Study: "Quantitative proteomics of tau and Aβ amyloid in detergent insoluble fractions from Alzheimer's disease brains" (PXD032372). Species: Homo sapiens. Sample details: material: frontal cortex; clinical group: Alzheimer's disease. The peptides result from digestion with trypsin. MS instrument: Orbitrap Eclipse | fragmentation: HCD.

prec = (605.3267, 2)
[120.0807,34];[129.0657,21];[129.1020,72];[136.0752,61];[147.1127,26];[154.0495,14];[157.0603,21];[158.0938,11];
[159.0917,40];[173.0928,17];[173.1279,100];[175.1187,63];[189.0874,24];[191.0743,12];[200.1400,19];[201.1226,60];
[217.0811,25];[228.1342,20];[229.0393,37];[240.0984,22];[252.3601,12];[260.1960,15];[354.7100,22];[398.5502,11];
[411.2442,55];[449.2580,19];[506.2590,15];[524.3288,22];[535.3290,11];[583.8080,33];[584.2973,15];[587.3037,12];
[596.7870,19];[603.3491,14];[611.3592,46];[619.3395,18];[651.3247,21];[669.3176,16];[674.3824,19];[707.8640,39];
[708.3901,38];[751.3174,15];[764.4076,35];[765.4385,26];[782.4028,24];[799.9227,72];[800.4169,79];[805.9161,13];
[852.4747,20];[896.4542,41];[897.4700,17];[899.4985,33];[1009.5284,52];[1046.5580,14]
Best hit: TVLNYLQSSGK
Confidence: 0.99
Mods: none
Formula: C53H88N14O18
Monoisotopic mass: 1208.6401 Da
Share of listed intensity explained: 29%
Backbone bonds with an ion: 6 of 10
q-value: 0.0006
Source protein: Sacsin (SACS, Q9NZJ4)
Residues: 589-599
Organism: Homo sapiens
Neutral mass: 1208.639 Da
Residues whose order the peaks leave open: T1-V2, Q7-G10
Ion assignments:
[120.0807,34] (?);[129.0657,21] (?);[129.1020,72] (y1-H2O);[136.0752,61] (immonium Y);[147.1127,26] (y1);[154.0495,14] (?);[157.0603,21] (?);[158.0938,11] (?);
[159.0917,40] (?);[173.0928,17] (?);[173.1279,100] (a2);[175.1187,63] (?);[189.0874,24] (?);[191.0743,12] (?);[200.1400,19] (?);[201.1226,60] (b2);
[217.0811,25] (?);[228.1342,20] (?);[229.0393,37] (?);[240.0984,22] (?);[252.3601,12] (?);[260.1960,15] (?);[354.7100,22] (?);[398.5502,11] (?);
[411.2442,55] (?);[449.2580,19] (?);[506.2590,15] (y5);[524.3288,22] (?);[535.3290,11] (?);[583.8080,33] (?);[584.2973,15] (?);[587.3037,12] (?);
[596.7870,19] (?);[603.3491,14] (?);[611.3592,46] (?);[619.3395,18] (y6);[651.3247,21] (?);[669.3176,16] (?);[674.3824,19] (?);[707.8640,39] (?);
[708.3901,38] (?);[751.3174,15] (?);[764.4076,35] (?);[765.4385,26] (?);[782.4028,24] (y7);[799.9227,72] (?);[800.4169,79] (?);[805.9161,13] (?);
[852.4747,20] (?);[896.4542,41] (y8);[897.4700,17] (?);[899.4985,33] (?);[1009.5284,52] (y9);[1046.5580,14] (?)